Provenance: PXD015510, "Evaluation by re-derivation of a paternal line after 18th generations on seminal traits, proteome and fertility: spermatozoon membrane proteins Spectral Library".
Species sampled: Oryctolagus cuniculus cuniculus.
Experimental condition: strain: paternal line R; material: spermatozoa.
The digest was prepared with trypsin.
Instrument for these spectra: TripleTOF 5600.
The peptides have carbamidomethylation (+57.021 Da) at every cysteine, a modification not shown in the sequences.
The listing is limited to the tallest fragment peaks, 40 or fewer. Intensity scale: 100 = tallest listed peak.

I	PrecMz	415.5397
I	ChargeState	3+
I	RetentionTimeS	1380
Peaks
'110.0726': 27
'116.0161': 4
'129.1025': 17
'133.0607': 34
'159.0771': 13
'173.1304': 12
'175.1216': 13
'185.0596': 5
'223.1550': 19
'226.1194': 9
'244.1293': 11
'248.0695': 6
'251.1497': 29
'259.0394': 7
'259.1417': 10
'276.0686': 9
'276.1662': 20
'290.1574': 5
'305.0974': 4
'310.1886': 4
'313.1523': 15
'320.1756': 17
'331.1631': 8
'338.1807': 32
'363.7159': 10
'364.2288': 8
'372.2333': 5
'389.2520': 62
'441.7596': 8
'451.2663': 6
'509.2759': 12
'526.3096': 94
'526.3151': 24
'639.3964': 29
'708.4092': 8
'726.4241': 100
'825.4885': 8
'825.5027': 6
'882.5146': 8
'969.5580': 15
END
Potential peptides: {"DCSGVSIHLTR": "99%"}
Theoretical neutral mass: 1243.5979 Da
Explained intensity: 75%
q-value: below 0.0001
Organism: Oryctolagus cuniculus
Precursor neutral mass: 1243.597 Da
Residues whose order the peaks leave open: D1-C2
Marked peaks: y6 726.4241; y4 526.3096; y3 389.2520; internal SIH 338.1807; internal IH 251.1497; y5 639.3964; H immonium 110.0726; y2 276.1662; internal IH-28 223.1550; y9 969.5580; y1 175.1216; y4-17 509.2759; internal SGV 244.1293; y6^2 363.7159; y2-17 259.1417; b2 276.0686; internal SGV-18 226.1194; y8 882.5146; y6-18 708.4092; y8^2 441.7596; internal SGVS 331.1631; y7 825.4885; a2 248.0695; internal SIHL 451.2663